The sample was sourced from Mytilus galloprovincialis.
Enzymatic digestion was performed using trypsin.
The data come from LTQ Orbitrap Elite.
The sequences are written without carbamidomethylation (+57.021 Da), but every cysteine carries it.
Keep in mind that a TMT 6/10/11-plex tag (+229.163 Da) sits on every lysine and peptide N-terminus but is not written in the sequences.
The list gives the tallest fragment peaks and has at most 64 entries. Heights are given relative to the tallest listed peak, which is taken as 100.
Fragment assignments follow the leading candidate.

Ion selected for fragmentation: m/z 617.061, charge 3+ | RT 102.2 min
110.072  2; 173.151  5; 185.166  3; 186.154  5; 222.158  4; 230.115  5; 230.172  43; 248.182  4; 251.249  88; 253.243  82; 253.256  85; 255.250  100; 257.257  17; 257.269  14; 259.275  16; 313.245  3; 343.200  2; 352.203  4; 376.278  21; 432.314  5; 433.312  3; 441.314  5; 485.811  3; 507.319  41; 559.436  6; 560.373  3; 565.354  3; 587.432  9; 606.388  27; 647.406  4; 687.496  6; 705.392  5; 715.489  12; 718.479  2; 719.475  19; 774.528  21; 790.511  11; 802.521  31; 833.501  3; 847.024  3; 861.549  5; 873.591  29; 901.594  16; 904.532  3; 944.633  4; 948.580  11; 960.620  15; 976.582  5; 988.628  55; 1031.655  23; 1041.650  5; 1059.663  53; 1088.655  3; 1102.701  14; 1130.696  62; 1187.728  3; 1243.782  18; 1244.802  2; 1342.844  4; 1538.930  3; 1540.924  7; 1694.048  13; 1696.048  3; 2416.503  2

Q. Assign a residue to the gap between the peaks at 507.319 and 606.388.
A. The interval measures 99.069 and matches valine (V), residue mass 99.068.

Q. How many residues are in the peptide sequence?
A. 11 amino acid residues.

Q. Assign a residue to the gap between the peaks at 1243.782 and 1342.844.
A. The residue mass of valine (V) is 99.068, which matches the gap of 99.062.

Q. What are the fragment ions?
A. {"376.28": "y1", "507.32": "y2", "606.39": "y3", "719.48": "y4", "790.51": "y5", "861.55": "y6", "948.58": "y7", "587.43": "b1", "715.49": "b2", "802.52": "b3", "901.59": "b4", "988.63": "b5", "1059.66": "b6", "1130.70": "b7", "1243.78": "b8", "1342.84": "b9", "485.81": "b5-H2O++", "1041.65": "b6-H2O", "559.44": "a1", "687.50": "a2", "774.53": "a3", "1102.70": "a7", "230.12": "int SAA", "343.20": "int SAAL", "230.17": "cleaved tag"}

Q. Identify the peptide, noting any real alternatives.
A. KQSVSAALVMK
Certainty: very high